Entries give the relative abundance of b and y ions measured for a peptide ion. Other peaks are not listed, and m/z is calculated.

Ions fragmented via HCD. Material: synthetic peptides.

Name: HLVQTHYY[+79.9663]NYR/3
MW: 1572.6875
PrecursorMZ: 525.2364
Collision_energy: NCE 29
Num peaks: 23
175.119 9 y1
251.150 42 b2
338.182 3 y2
350.219 5 b3
358.696 18 b6^2
429.663 11 y5^2
440.227 3 b7^2
452.225 5 y3
478.277 5 b4
498.192 28 y6^2
548.716 20 y7^2
561.742 4 b8^2
579.325 12 b5
612.745 5 y8^2
618.763 7 b9^2
662.280 100 y9^2
695.255 26 y4
700.295 3 b10^2
716.384 4 b6
718.822 76 y10^2
858.318 62 y5
995.377 14 y6
1096.425 14 y7

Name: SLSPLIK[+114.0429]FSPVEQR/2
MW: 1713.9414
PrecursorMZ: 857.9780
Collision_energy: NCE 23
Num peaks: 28
175.119 5 y1
201.123 4 b2
288.155 5 b3
303.178 9 y2
385.208 2 b4
432.220 6 y3
498.292 10 b5
552.793 1 y8^2
609.336 5 y9^2
611.376 19 b6
628.341 20 y5
665.878 1 y10^2
714.404 100 y11^2
715.373 44 y6
757.920 43 y12^2
814.462 1 y13^2
853.514 16 b7
862.442 39 y7
1000.583 9 b8
1087.615 8 b9
1104.580 35 y8
1217.664 9 y9
1283.736 2 b11
1330.748 2 y10
1412.778 2 b12
1427.801 5 y11
1514.833 1 y12
1540.837 2 b13

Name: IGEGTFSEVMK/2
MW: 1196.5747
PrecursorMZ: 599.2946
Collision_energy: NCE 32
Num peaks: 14
147.113 13 y1
171.113 42 b2
278.153 18 y2
300.155 9 b3
357.177 2 b4
370.686 1 y6^2
377.222 14 y3
506.264 9 y4
593.296 32 y5
740.365 31 y6
841.412 15 y7
898.434 53 y8
1027.476 23 y9
1084.498 100 y10

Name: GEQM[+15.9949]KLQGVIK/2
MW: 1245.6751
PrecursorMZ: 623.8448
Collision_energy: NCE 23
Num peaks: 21
147.113 64 y1
187.071 8 b2
260.197 66 y2
315.130 21 b3
416.287 39 y4
444.716 5 b8^2
462.165 30 b4
466.784 9 y8^2
494.250 25 b9^2
530.813 100 y9^2
544.345 38 y5
550.792 25 b10^2
595.334 18 y10^2
657.429 48 y6
703.344 20 b6
785.524 31 y7
831.403 29 b7
932.560 23 y8
987.493 56 b9
1060.618 8 y9
1100.577 46 b10

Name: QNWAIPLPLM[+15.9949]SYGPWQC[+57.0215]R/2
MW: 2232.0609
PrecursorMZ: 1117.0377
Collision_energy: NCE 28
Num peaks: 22
175.119 4 y1
243.109 17 b2
335.150 5 y2
429.188 18 b3
463.208 2 y3
500.225 72 b4
613.309 47 b5
705.818 14 y11^2
710.362 5 b6
746.340 5 y5
803.362 12 y6
810.887 36 y13^2
823.446 7 b7
867.429 13 y14^2
966.425 4 y7
995.987 1 y16^2
1053.457 7 y8
1200.492 4 y9
1410.629 38 y11
1523.713 2 y12
1620.766 100 y13
1733.850 4 y14

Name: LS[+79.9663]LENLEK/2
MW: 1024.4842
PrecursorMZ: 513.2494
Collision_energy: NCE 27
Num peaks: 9
147.113 77 y1
276.155 27 y2
281.090 40 b2
373.208 11 y6^2
389.239 16 y3
503.282 58 y4
632.325 100 y5
745.409 94 y6
912.407 91 y7

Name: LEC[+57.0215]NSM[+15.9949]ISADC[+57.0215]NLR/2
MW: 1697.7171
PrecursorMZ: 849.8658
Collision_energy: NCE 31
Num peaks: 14
175.119 13 y1
243.134 10 b2
402.246 7 y3
403.165 13 b3
562.277 23 y4
677.304 20 y5
728.802 13 y12^2
748.341 30 y6
751.275 7 b6
835.373 100 y7
948.457 40 y8
1095.492 20 y9
1182.524 23 y10
1296.567 10 y11

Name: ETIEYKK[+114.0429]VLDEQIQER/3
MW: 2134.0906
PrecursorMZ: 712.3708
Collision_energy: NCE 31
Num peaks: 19
175.119 15 y1
231.098 24 b2
304.162 11 y2
344.182 5 b3
432.220 36 y3
473.224 5 b4
515.762 5 y8^2
545.304 43 y4
673.363 42 y5
686.365 5 y10^2
750.412 24 y11^2
802.405 47 y6
831.944 41 y12^2
896.465 45 y13^2
917.432 100 y7
953.007 37 y14^2
1030.516 69 y8
1129.585 26 y9
1371.723 8 y10

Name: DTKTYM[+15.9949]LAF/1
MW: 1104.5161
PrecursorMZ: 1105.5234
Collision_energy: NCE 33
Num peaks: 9
217.082 10 b2
237.123 17 y2
345.177 39 b3
446.225 100 b4
497.243 37 y4
609.288 53 b5
756.323 39 b6
869.407 29 b7
940.444 34 b8

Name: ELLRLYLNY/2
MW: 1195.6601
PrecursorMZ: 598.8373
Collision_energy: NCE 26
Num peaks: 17
182.081 78 y1
243.134 16 b2
296.124 91 y2
356.218 2 b3
394.737 7 b6^2
409.208 19 y3
451.279 9 b7^2
508.300 16 b8^2
512.319 11 b4
572.271 5 y4
625.403 15 b5
685.356 2 y5
788.466 50 b6
841.457 9 y6
901.551 100 b7
954.541 20 y7
1015.594 60 b8

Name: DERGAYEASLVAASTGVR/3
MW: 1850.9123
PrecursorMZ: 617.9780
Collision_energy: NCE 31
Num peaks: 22
175.119 10 y1
245.077 1 b2
331.209 10 y3
411.175 4 b7^2
432.257 8 y4
446.693 7 b8^2
490.209 10 b9^2
519.289 34 y5
529.237 2 b5
546.751 5 b10^2
590.326 55 y6
596.286 5 b11^2
661.363 100 y7
692.300 7 b6
760.431 44 y8
821.342 13 b7
873.515 5 y9
892.380 12 b8
960.547 2 y10
979.412 30 b9
1092.496 38 b10
1191.564 3 b11

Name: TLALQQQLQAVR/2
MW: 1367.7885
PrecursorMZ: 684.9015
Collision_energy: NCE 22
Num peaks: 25
175.119 66 y1
215.139 50 b2
274.187 27 y2
286.176 95 b3
345.224 63 y3
399.260 38 b4
421.746 2 y7^2
473.283 53 y4
485.775 21 y8^2
527.319 27 b5
542.317 45 y9^2
577.836 96 y10^2
586.367 43 y5
634.378 6 y11^2
655.377 17 b6
714.426 49 y6
783.436 16 b7
842.484 98 y7
896.520 19 b8
970.543 100 y8
1024.579 19 b9
1083.627 38 y9
1095.616 11 b10
1154.664 49 y10
1194.684 25 b11

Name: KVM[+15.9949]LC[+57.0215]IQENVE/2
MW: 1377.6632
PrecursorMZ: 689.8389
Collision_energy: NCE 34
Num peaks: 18
148.060 85 y1
228.171 7 b2
247.129 56 y2
324.664 23 b5^2
375.206 26 b3
381.206 14 b6^2
445.235 21 b7^2
488.290 35 b4
490.214 3 y4
509.757 25 b8^2
566.778 6 b9^2
616.312 33 b10^2
618.273 3 y5
648.321 87 b5
761.405 100 b6
889.463 55 b7
1018.506 40 b8
1132.549 49 b9

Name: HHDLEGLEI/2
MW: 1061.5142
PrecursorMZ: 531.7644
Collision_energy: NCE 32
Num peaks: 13
132.102 37 y1
261.145 6 y2
275.125 27 b2
316.643 3 b5^2
345.154 34 b6^2
390.152 15 b3
401.696 9 b7^2
466.217 3 b8^2
503.236 15 b4
632.279 22 b5
689.300 100 b6
802.384 61 b7
931.427 35 b8